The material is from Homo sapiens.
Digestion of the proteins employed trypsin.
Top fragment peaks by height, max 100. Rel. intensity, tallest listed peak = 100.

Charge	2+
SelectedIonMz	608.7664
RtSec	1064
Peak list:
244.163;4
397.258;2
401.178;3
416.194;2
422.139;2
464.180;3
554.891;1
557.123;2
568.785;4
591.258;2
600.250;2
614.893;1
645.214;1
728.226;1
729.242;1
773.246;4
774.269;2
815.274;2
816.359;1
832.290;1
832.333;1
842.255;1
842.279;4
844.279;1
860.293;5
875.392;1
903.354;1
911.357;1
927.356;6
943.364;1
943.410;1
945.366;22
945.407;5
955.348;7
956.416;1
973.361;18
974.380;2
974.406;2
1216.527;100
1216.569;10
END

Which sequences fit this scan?
#1 REDY[Phospho]ESLPK (0.99)

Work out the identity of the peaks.
y2: 244.163
b3: 401.178
b6-NH3++: 422.139
precursor-NH3++: 600.250
b5: 773.246
y6: 816.359
a6: 832.290
b6-H2O: 842.279
b6: 860.293
a7: 945.366
b7-H2O: 955.348
b7: 973.361
precursor: 1216.527

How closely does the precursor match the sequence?
The m/z calculates to 608.7659, so the error is +0.8 ppm.

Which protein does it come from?
Deoxynucleoside triphosphate triphosphohydrolase SAMHD1 (SAMHD1, Q9Y3Z3), residues 470 to 478.

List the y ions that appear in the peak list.
y2 and y6.